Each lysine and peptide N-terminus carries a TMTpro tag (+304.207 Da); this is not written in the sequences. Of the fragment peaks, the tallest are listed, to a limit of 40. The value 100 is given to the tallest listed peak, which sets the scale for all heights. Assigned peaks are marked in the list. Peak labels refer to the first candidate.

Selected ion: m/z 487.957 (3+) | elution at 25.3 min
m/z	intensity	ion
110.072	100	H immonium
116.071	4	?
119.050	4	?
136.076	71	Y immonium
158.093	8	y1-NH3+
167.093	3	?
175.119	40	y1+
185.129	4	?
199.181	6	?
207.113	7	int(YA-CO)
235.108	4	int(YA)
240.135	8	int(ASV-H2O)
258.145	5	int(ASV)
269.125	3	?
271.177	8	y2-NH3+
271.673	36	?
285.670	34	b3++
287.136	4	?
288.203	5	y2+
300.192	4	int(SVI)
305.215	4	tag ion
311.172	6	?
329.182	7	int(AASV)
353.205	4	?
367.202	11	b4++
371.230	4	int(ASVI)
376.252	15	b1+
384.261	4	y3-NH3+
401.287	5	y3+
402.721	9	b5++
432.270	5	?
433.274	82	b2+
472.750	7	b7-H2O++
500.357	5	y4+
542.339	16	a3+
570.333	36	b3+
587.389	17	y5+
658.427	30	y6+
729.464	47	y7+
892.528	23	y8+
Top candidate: AGHYAASVIIR
Posterior probability: 99%
Alternative assignments: none close
Modified residues: only the fixed ones
Share of listed intensity explained: 89%
Bonds covered: 10 of 10
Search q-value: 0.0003
Source protein: Adenosine kinase (Adk, P55264)
Residues: 338-348
Neutral mass: 1460.849 Da

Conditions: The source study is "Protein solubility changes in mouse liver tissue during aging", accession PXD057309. The sample originates from Mus musculus. Recorded for this sample: run type: fraction series; material: liver; fraction: 22. Digestion of the proteins employed trypsin. MS2 spectra: HCD, acquired on Orbitrap Exploris 480.